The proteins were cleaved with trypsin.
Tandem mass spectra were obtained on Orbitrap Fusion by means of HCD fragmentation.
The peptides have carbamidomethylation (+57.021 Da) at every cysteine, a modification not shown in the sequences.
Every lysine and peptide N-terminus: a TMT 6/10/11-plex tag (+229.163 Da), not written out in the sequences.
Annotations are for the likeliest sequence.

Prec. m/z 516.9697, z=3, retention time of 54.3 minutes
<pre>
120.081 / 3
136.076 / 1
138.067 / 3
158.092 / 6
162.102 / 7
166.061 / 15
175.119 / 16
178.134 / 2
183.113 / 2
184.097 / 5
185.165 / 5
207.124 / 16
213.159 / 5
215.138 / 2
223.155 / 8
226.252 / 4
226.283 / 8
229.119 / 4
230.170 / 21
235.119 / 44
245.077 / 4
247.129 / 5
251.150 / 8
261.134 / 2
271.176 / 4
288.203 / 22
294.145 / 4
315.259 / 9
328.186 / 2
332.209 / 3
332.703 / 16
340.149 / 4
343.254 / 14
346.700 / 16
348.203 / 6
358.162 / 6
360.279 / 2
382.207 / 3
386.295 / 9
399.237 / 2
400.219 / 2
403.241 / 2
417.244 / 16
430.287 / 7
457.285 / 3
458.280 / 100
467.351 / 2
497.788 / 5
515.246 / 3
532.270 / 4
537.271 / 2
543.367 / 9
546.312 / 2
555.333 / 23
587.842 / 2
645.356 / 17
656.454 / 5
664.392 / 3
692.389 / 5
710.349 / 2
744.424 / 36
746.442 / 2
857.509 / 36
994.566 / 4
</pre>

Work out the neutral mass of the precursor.
A neutral mass of 1547.887 Da follows from (m/z − 1.00728) × 3.

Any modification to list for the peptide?
Yes: deamidation on Q9.

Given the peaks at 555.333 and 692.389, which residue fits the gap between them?
Gap of 137.056 observed, consistent with residue mass 137.059 for histidine (H).

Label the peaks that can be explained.
y1 +R (175.12) | y2 +L (288.20) | y3 +Q(deam) (417.24) | y4 +D (532.27) | y5 +L (645.36) | y6 +V (744.42) | y7 +L (857.51) | y8 +H (994.57) | y8(2+) (497.79) | y9(2+) +P (546.31) | b1 +L (343.25) | b2 +D (458.28) | b3 +P (555.33) | b4 +H (692.39) | b4(2+) (346.70) | b5(2+) +L (403.24) | y1-NH3 (158.09) | y2-NH3 (271.18) | y3-H2O (399.24) | y3-NH3 (400.22) | y4-NH3 (515.25) | a1 (315.26) | a2 (430.29) | a4 (664.39) | int(LV-CO) (185.17) | int(PH-CO) (207.12) | int(LV) (213.16) | int(HL-CO) (223.16) | int(LD) (229.12) | int(PH) (235.12) | int(DQ(deam)) (245.08) | int(HL) (251.15) | int(VLD) (328.19) | int(PHL) (348.20) | int(LDQ(deam)) (358.16) | whole tag (230.17)

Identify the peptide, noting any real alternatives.
LDPHLVLDQ(deam)LR (99%)